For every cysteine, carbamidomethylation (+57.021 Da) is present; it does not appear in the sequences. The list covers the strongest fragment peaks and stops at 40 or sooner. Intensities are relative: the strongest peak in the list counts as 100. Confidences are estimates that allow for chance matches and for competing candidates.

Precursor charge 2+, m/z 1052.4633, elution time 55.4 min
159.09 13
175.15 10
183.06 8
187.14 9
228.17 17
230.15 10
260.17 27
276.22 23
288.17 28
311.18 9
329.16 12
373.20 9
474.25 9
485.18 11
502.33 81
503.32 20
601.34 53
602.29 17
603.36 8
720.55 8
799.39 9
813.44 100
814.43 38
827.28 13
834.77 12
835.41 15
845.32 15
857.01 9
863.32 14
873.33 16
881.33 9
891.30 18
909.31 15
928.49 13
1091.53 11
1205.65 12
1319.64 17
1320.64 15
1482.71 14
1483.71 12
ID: TWADFYNDYDPDVPETR
Estimated probability: 99%
Other possibilities: -
PTMs: none; Theoretical neutral mass: 2102.8858 Da; Intensity explained: 67%; Source protein: Complex 1 LYR protein domain-containing protein (Tb10.61.1790, Q388C0); Position in protein: 542-558; Protein's organism: Trypanosoma brucei; Precursor neutral mass: 2102.912 Da; Stretches of unproven order: T1-W2, N7-D8, P11-D12, P14-E15
Fragment matches: 159.09: imm W, 175.15: y1, 260.17: a2, 276.22: y2, 288.17: b2, 474.25: b4, 485.18: y4-NH3, 502.33: y4, 503.32: y4 13C, 601.34: y5, 602.29: y5 13C, 813.44: y7, 814.43: y7 13C, 873.33: y14 2+, 881.33: b7-NH3, 928.49: y8, 1091.53: y9, 1320.64: y11, 1483.71: y12

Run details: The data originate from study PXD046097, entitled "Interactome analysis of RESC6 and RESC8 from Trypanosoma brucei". Organism of origin: Trypanosoma brucei. Conditions of this sample: strain: procyclic form 29-13; material: mitochondrial extract; extract: streptavidin pulldown of biotinylated proteins; genotype: RESC8-TurboID, RESC14 RNAi. The digest was prepared with trypsin. Fragmentation was carried out by HCD, with Orbitrap Fusion Lumos as the instrument. Fragment m/z values are accurate only to about 0.5.